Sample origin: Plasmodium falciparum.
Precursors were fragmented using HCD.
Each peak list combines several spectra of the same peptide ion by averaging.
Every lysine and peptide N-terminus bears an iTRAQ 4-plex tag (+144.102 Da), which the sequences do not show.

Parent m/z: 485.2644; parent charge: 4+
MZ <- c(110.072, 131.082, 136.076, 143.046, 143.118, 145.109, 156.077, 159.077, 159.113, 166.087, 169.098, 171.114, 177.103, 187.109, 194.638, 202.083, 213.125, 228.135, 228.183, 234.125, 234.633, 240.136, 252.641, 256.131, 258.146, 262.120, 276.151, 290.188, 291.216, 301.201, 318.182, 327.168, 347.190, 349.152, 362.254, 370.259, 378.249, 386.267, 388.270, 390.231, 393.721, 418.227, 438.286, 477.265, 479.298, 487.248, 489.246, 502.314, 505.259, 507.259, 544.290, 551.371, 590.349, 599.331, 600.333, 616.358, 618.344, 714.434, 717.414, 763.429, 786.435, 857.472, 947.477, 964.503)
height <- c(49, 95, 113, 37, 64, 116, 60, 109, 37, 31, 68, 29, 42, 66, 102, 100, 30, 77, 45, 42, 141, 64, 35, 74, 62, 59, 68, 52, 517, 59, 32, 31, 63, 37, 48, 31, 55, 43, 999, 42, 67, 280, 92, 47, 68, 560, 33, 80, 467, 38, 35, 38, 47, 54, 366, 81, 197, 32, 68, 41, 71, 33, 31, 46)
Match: MAASIVSAVSNFNNPK [very strong, 99%]
PTMs: only the fixed ones
Elemental formula: C79[13C]6H140N22[15N]2O25S
Intensity explained: 78%
Bonds covered: 12 of 15
Taxon: Plasmodium falciparum
Stretches of unproven order: S7-V9, S10-N11
Fragment matches: 131.082: internal-AS-CO, 143.118: internal-AV-CO, 145.109: whole tag, 159.077: internal-AS, 159.113: internal-VS-CO, 169.098: internal-VS-H2O, 171.114: internal-AV, 187.109: internal-VS, 194.638: y2++, 202.083: internal-SN, 234.125: internal-NF-CO, 240.136: internal-VSA-H2O, 258.146: internal-VSA, 262.120: internal-NF, 276.151: b1, 291.216: y1, 347.190: b2, 349.152: internal-SNF, 370.259: y2-H2O, 388.270: y2, 390.231: a3, 418.227: b3, 477.265: a4, 487.248: b4-H2O, 502.314: y3, 505.259: b4, 590.349: a5, 599.331: y4-NH3, 600.333: b5-H2O, 616.358: y4, 618.344: b5, 717.414: b6, 763.429: y5, 786.435: b7-H2O, 857.472: b8-H2O, 947.477: y7-NH3, 964.503: y7